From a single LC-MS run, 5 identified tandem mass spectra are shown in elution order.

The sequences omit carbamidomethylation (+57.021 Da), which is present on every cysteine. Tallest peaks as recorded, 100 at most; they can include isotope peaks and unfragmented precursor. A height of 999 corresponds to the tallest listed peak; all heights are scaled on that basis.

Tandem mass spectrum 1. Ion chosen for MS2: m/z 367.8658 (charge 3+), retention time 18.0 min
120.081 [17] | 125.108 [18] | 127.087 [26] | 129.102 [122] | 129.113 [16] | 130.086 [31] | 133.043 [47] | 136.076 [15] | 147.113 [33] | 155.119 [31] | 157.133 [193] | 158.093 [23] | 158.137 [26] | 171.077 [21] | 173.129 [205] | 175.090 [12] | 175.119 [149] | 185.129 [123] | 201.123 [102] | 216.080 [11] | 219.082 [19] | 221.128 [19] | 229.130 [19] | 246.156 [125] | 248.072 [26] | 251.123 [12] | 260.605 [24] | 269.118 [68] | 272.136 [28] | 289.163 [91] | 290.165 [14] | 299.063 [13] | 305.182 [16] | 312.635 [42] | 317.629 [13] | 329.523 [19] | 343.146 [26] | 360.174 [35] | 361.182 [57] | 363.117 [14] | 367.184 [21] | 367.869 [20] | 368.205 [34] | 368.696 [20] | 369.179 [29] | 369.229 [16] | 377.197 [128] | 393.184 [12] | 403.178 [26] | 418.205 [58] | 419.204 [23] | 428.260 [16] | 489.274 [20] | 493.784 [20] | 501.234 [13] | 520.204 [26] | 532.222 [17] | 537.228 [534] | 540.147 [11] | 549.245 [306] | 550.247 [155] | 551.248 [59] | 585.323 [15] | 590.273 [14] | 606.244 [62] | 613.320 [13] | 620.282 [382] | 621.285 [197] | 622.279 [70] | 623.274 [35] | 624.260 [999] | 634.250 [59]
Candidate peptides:
  DMRPLKDAR (probable)
Chemical formula: C45H80N16O14S
Theoretical neutral mass: 1100.5761 Da
Precursor mass error: -0.4 ppm
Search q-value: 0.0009
Peaks accounted for: y1+ at 175.119 | y2+ at 246.156 | y3+ at 361.182 | y4+ at 489.274 | y7++ at 428.260 | y8++ at 493.784 | y8+++ at 329.523 | b3+ at 403.178 | b5+ at 613.320 | y1-NH3+ at 158.093 | y2-NH3+ at 229.130 | a2+ at 219.082 | p+++ at 367.869 | imm R at 129.113

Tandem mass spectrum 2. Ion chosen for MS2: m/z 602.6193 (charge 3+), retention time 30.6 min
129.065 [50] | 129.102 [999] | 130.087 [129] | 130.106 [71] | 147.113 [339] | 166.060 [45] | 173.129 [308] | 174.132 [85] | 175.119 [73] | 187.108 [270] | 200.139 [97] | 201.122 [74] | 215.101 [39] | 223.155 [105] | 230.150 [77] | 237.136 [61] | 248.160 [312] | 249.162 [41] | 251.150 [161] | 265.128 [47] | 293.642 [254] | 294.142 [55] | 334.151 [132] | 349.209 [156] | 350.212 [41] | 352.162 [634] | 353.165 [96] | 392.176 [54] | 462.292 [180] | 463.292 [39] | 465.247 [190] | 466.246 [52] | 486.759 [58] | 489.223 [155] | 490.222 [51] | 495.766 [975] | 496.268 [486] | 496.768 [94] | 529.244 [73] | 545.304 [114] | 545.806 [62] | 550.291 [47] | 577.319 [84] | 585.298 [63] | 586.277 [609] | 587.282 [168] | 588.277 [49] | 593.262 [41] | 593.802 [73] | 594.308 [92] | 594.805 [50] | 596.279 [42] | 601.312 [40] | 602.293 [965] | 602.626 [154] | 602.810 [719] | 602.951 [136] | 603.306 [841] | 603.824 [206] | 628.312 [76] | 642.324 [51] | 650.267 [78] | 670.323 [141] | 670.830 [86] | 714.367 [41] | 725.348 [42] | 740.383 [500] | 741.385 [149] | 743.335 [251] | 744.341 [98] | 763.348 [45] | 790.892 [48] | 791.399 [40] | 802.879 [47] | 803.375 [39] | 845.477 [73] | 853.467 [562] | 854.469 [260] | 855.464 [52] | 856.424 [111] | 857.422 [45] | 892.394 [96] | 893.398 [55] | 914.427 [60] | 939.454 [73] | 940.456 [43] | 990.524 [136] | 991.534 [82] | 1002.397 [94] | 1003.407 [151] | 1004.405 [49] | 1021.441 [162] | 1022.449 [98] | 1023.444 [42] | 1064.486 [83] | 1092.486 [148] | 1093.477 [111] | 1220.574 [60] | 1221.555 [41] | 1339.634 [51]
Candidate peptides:
  GRCFELEEAKPPGCR (secure)
Chemical formula: C75H120N24O24S2
Theoretical neutral mass: 1804.8349 Da
Precursor mass error: +0.7 ppm
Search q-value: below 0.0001
Peaks accounted for: y1+ at 175.119 | y3+ at 392.176 | y4+ at 489.223 | y5+ at 586.277 | y5++ at 293.642 | y6+ at 714.367 | b5+ at 650.267 | b6+ at 763.348 | b7+ at 892.394 | b8+ at 1021.441 | b9+ at 1092.486 | b10+ at 1220.574 | a9+ at 1064.486 | y5++ M+1 at 294.142 | y4+ M+1 at 490.222 | y5+ M+1 at 587.282 | b7+ M+1 at 893.398 | b8+ M+1 at 1022.449 | b8+ M+2 at 1023.444

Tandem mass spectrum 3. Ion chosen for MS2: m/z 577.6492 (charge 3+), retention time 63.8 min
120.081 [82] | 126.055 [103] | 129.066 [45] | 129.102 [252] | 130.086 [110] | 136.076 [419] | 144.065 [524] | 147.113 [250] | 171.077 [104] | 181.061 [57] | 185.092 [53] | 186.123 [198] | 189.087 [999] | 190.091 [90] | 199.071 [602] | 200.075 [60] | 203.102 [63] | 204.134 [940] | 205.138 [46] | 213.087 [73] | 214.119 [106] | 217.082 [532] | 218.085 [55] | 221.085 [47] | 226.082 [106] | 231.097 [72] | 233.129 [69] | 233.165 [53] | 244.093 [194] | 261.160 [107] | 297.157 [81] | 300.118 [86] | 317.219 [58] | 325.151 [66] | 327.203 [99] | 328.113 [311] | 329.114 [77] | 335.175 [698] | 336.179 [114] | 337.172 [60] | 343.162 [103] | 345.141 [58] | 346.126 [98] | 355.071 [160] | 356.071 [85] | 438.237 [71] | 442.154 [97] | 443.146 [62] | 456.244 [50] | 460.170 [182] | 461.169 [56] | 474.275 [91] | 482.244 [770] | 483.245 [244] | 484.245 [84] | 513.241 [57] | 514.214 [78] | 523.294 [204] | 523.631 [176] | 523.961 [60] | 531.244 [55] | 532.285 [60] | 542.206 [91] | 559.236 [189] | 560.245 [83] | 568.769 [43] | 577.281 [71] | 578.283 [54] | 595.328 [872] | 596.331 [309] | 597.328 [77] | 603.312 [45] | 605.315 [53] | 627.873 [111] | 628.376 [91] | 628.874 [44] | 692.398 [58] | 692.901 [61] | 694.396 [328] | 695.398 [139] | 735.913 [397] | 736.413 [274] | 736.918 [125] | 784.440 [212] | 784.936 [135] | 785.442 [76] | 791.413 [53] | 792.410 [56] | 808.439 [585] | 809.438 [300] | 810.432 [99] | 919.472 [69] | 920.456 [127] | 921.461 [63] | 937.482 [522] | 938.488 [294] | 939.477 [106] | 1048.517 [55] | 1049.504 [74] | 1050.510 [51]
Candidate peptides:
  YPSEPTRDIEILGLK (probable)
  YPSEPTRDIEILLGK (outside chance)
Chemical formula: C78H127N19O25
Theoretical neutral mass: 1729.9251 Da
Precursor mass error: +0.4 ppm
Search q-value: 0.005
Peaks accounted for under the best match: y1+ at 147.113 | y3+ at 317.219 | y11++ at 627.873 | y12++ at 692.398 | y13++ at 735.913 | y14++ at 784.440 | y14+++ at 523.294 | y1-H2O+ at 129.102 | y1-NH3+ at 130.086 | a2+ at 233.129 | imm Y at 136.076 | y14+++ M+1 at 523.631 | y14+++ M+2 at 523.961 | y11++ M+1 at 628.376 | y11++ M+2 at 628.874 | y12++ M+1 at 692.901 | y13++ M+1 at 736.413 | y13++ M+2 at 736.918 | y14++ M+1 at 784.936 | y14++ M+2 at 785.442
Looks chimeric with: DTENVLFMGK (2+, m/z 577.28): y2+ at 204.134 | b2+ at 217.082 | y3+ at 335.175 | b3+ at 346.126 | b4+ at 460.170 | y4+ at 482.244 | b5+ at 559.236 | y5+ at 595.328 | y6+ at 694.396 | y7+ at 808.439 | y8+ at 937.482

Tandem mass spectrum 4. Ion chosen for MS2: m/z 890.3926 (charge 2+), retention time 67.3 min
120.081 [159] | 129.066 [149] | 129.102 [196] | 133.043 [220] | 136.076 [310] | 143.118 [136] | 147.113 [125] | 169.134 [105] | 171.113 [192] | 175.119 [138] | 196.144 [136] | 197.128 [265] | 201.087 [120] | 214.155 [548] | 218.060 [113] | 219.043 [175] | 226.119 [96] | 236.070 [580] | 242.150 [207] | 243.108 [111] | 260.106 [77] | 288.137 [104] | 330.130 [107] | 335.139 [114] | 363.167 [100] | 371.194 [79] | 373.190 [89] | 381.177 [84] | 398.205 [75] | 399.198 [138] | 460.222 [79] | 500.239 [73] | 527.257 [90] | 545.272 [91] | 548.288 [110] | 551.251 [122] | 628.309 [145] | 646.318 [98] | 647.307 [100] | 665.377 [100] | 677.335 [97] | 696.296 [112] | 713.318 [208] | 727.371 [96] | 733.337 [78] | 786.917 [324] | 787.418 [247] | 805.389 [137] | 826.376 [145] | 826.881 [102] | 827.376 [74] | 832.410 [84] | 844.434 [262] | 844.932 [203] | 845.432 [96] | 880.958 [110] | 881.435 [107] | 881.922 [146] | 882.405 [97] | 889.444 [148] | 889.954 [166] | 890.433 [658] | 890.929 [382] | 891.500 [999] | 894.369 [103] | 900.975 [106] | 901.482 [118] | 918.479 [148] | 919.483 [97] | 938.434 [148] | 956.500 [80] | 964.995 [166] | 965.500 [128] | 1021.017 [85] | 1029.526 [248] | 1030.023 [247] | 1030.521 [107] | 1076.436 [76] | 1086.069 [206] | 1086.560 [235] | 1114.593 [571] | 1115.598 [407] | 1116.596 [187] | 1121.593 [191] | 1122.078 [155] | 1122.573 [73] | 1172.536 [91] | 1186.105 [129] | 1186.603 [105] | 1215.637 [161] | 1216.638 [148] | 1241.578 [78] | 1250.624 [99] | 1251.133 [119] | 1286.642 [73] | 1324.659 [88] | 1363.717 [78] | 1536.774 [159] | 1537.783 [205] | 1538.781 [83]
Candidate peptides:
  NQGVQGEPQYACLVCG (secure)
Chemical formula: C73H114N22O26S2
Theoretical neutral mass: 1778.7716 Da
Precursor mass error: -0.5 ppm
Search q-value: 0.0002
Peaks accounted for: y2+ at 236.070 | y3+ at 335.139 | b2+ at 243.108 | b4+ at 399.198 | b5+ at 527.257 | b7+ at 713.318 | b9+ at 938.434 | b11+ at 1172.536 | y2-H2O+ at 218.060 | b7-NH3+ at 696.296 | imm C(cam) at 133.043 | imm Y at 136.076
Looks chimeric with: QISSFTPVLQECIQK (2+, m/z 889.46): y1+ at 147.113 | b2+ at 242.150 | y4+ at 548.288 | y6+ at 805.389 | y9+ at 1114.593 | y10+ at 1215.637 | y13+ at 1536.774

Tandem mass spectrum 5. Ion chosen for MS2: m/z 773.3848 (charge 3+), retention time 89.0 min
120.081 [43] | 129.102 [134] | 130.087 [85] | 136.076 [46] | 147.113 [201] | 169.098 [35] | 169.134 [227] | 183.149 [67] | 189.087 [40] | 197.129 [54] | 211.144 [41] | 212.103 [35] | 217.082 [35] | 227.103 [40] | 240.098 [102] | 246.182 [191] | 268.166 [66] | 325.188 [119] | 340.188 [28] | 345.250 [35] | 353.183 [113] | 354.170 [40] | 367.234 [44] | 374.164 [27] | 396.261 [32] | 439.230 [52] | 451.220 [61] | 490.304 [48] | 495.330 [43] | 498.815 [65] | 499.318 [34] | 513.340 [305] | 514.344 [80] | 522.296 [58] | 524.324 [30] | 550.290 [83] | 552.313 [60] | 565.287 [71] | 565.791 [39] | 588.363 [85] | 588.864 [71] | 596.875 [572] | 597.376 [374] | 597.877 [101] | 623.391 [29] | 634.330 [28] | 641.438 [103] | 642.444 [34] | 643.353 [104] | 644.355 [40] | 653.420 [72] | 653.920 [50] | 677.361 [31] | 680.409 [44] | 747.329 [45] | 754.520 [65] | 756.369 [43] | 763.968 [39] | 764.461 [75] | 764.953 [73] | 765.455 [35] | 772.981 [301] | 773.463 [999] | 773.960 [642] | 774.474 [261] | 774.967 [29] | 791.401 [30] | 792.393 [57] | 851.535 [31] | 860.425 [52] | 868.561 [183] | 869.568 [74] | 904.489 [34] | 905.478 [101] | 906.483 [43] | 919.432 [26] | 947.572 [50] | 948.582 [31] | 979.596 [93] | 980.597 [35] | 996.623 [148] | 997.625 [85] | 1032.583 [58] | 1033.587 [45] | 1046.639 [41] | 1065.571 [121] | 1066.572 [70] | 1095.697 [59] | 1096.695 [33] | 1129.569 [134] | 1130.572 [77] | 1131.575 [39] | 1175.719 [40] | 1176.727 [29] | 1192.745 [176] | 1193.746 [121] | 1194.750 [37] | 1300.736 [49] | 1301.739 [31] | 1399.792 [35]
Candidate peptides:
  SEPEPIYM(ox)LIPLEM(ox)PSANVR (probable)
Chemical formula: C102H164N24O33S2
Theoretical neutral mass: 2317.1334 Da
Precursor mass error: -0.4 ppm
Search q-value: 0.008
Peaks accounted for: y6+ at 643.353 | y8+ at 919.432 | y10+ at 1129.569 | y10++ at 565.287 | b2+ at 217.082 | y8-H2O++ at 451.220 | y10-CH4SO+ at 1065.571 | a2+ at 189.087 | imm Y at 136.076 | y10++ M+1 at 565.791 | y6+ M+1 at 644.355 | y10-CH4SO+ M+1 at 1066.572 | y10+ M+1 at 1130.572 | y10+ M+2 at 1131.575

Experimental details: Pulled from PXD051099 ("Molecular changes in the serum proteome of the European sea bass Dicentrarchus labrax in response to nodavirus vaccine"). Organism of origin: Dicentrarchus labrax. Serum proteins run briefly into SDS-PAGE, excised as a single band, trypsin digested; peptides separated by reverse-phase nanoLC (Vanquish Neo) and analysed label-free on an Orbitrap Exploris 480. The sample: material: blood serum. The proteins underwent trypsin digestion. The instrument was Orbitrap Exploris 480.